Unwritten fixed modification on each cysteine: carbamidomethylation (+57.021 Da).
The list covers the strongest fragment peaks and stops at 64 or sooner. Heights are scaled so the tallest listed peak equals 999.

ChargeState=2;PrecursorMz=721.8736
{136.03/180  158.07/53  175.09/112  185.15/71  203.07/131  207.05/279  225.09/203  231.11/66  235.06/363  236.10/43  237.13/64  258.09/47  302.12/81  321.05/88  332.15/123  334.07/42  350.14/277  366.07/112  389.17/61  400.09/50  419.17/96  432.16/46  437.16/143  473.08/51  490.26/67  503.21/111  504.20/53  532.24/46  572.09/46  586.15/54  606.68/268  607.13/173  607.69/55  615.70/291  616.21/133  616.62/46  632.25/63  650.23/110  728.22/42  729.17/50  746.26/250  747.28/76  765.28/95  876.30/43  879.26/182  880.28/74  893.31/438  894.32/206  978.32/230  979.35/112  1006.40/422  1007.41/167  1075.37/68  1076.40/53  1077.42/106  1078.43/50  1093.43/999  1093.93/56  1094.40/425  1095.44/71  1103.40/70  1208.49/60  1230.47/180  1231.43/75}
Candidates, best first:
- LVHSLFNEAQER | 0.99
Formula: C63H99N19O20; Precursor error: +0.9 ppm; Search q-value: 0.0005; Species: Trichodesmium erythraeum; Neutral mass: 1441.733 Da; Stretches of unproven order: L1-V2, Q10-E11
Annotation: 158.07 (y1-NH3); 175.09 (y1); 185.15 (a2); 332.15 (b3-H2O); 350.14 (b3); 419.17 (b4-H2O); 432.16 (y3); 437.16 (b4); 503.21 (y4); 532.24 (b5-H2O); 606.68 (y10-H2O++); 615.70 (y10++); 632.25 (y5); 728.22 (y6-H2O); 729.17 (y6-NH3); 746.26 (y6); 747.28 (y6 isotope); 876.30 (y7-NH3); 893.31 (y7); 894.32 (y7 isotope); 1006.40 (y8); 1007.41 (y8 isotope); 1075.37 (y9-H2O); 1093.43 (y9); 1230.47 (y10); 1231.43 (y10 isotope)

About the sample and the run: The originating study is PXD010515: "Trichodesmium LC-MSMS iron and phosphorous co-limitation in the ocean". The sample was taken from Trichodesmium erythraeum IMS101. Experimental condition: strain: IMS101. Digestion of the proteins employed trypsin. The instrument in this experiment was Orbitrap Fusion. Low-resolution MS/MS; allow 0.5 m/z on fragment masses.